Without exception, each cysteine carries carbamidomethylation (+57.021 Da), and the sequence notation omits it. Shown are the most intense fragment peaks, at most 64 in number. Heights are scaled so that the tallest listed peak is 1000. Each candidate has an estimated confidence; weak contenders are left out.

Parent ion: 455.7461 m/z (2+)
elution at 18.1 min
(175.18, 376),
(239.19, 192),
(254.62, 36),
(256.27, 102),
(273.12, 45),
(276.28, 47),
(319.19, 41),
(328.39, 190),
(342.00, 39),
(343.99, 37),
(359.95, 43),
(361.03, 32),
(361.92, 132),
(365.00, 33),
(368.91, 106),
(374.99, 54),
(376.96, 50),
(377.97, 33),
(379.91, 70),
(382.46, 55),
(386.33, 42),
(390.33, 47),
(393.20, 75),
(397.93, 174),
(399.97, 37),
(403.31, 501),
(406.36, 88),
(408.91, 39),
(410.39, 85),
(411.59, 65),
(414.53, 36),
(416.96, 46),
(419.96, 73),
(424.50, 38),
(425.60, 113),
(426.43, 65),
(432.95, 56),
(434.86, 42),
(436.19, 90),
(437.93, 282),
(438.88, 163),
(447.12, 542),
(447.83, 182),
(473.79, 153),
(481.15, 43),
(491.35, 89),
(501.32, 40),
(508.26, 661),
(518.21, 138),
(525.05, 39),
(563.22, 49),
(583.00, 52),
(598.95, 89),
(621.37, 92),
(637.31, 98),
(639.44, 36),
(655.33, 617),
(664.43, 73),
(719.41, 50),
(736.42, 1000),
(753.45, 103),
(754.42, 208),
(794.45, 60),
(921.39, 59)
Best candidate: VRHDIDR (prob. 0.99)
PTMs: none | Elemental formula: C37H63N15O12 | Intensity explained: 61% | Bond coverage: 6 of 6 | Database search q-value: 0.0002 | Measured neutral mass: 909.478 Da | Residues whose order the peaks leave open: none
Labelled peaks:
175.18: y1 +R
403.31: y3 +ID
518.21: y4 +D
655.33: y5 +H
328.39: y5^2
406.36: y6^2 +R
256.27: b2 +VR
393.20: b3 +H
508.26: b4 +D
621.37: b5 +I
736.42: b6 +D
368.91: b6^2
273.12: y2-17
386.33: y3-17
501.32: y4-17
637.31: y5-18
794.45: y6-17
239.19: b2-17
491.35: b4-17
719.41: b6-17
447.12: parent-18^2

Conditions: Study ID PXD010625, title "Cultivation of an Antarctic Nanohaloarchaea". Proteolytic enzyme: trypsin. Instrument: Orbitrap Fusion Lumos. MS2 resolution: low (0.5 m/z tolerance).